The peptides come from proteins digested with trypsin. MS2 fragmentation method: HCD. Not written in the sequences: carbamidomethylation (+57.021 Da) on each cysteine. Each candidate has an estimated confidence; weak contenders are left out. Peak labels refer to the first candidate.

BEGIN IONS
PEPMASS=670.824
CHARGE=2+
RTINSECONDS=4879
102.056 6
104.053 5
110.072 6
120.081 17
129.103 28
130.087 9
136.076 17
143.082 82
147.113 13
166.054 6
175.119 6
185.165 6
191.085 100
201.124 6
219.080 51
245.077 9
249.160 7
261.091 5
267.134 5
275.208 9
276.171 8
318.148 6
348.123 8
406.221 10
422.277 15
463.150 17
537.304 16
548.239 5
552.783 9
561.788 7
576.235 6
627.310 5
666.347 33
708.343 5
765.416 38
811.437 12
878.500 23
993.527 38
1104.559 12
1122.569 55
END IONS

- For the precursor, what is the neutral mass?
  Using (m/z − 1.00728) × 2, the mass is 1339.633 Da.

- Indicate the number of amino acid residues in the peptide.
  Its length is 11 residues.

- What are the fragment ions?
  102.056 is imm. E, 104.053 is imm. M, 120.081 is imm. F, 129.103 is y1-H2O, 130.087 is y1-NH3, 147.113 is y1, 191.085 is a2, 219.080 is b2, 245.077 is internal Q(deam)D, 261.091 is internal MQ(deam), 275.208 is y2, 276.171 is internal FK, 348.123 is b3, 422.277 is y3, 463.150 is b4, 537.304 is y4, 548.239 is a5, 552.783 is y9-H2O++, 561.788 is y9++, 576.235 is b5, 627.310 is y10++, 666.347 is y5, 765.416 is y6, 878.500 is y7, 993.527 is y8, 1104.559 is y9-H2O, 1122.569 is y9

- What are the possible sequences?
  SMQ(deam)DLVEDFKK 99%

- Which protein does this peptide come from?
  Keratin, type II cytoskeletal 2 oral (KRT76, Q01546), residues 261 to 271.

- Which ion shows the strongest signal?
  Identity of m/z 191.085: a2 - the first 2 residues (SM), charge 1+, minus CO.

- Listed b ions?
  b2, b3, b4 and b5.

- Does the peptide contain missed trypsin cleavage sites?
  Yes, 1; the enzyme did not cut after K10.